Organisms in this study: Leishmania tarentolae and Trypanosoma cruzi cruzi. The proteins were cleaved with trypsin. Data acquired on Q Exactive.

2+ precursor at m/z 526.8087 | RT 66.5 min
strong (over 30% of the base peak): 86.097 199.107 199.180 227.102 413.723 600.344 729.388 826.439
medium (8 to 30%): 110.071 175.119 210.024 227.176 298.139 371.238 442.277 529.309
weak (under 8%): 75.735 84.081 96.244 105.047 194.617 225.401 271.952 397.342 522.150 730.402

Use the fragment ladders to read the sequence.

The neutral mass of the precursor (m/z 526.8087, 2+) is 1051.603 Da.

y ladder from the C-terminus, baseline water + proton = 19.018:
y1 175.119: +156.101 = R
y3 371.238: +196.119 = maybe P + V; order not shown
y4 442.277: +71.039 = A
y5 529.309: +87.032 = S
y6 600.344: +71.035 = A
y7 729.388: +129.044 = E
y8 826.439: +97.051 = P
Step from the final y ion to the whole peptide (MH+): 226.17 = maybe L/I + L/I

Together the steps give (226.17 Da)PEASA(196.119 Da)R, with each open stretch written as its mass.

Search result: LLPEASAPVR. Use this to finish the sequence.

Gap 226.17 -> LL (226.168)
Gap 196.119 -> PV (196.121)
The whole peptide comes to 1051.603 Da, against 1051.603 measured.

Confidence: 0.99
Labelled peaks:
86.10	Imm-L/I
175.12	y1
199.11	internal-PE-28
199.18	a2
227.10	internal-PE
227.18	b2
298.14	internal-PEA
371.24	y3
413.72	y8^2
442.28	y4
529.31	y5
600.34	y6
729.39	y7
826.44	y8